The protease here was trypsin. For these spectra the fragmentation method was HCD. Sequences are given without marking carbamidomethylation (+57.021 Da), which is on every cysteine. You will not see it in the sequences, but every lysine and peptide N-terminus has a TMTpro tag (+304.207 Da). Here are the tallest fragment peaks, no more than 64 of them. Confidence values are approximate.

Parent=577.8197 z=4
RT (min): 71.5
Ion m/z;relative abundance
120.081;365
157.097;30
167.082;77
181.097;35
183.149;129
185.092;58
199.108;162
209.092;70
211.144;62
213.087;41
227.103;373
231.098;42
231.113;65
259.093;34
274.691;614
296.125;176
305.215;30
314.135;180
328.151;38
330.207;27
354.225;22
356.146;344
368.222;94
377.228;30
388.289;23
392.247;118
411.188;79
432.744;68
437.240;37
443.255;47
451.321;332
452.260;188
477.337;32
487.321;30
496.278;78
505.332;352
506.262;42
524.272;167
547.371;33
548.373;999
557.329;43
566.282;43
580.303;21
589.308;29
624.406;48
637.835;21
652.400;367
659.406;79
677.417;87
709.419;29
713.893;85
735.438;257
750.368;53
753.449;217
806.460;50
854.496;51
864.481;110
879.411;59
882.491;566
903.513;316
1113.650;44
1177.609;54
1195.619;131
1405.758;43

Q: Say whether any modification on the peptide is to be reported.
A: No reportable modification.

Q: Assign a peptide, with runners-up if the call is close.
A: SLFTEPSEPLPEEPK
Confidence in the match: very high

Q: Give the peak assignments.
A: 451.32 is y1 +K | 548.37 is y2 +P | 274.69 is y2 2+ | 677.42 is y3 +E | 806.46 is y4 +E | 903.51 is y5 +P | 452.26 is y5 2+ | 1113.65 is y7 +PL | 557.33 is y7 2+ | 713.89 is y10 2+ +PSE | 392.25 is b1 +S | 505.33 is b2 +L | 652.40 is b3 +F | 753.45 is b4 +T | 882.49 is b5 +E | 1195.62 is b8 +PSE | 1405.76 is b10 +PL | 659.41 is y3-H2O | 330.21 is y3-H2O 2+ | 443.26 is y5-H2O 2+ | 487.32 is b2-H2O | 735.44 is b4-H2O | 864.48 is b5-H2O | 1177.61 is b8-H2O | 477.34 is a2 | 624.41 is a3 | 854.50 is a5 | 157.10 is int PS-CO | 167.08 is int PS-H2O | 183.15 is int PL-CO | 185.09 is int PS | 199.11 is int EP-CO | 209.09 is int EP-H2O | 211.14 is int PL | 213.09 is int TE-H2O | 227.10 is int EP | 231.10 is int TE | 259.09 is int EE | 296.13 is int EPS-H2O | 314.14 is int EPS | 328.15 is int TEP | 356.15 is int PEE | 411.19 is int PSEP | 437.24 is int EPLP | 524.27 is int PSEPL | 566.28 is int PLPEE | 120.08 is imm. F | 305.22 is whole tag

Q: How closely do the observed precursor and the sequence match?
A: The error is +0.1 ppm relative to the theoretical m/z of 577.8197.

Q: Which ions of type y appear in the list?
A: y1, y2, y3, y4, y5, y7 and y10.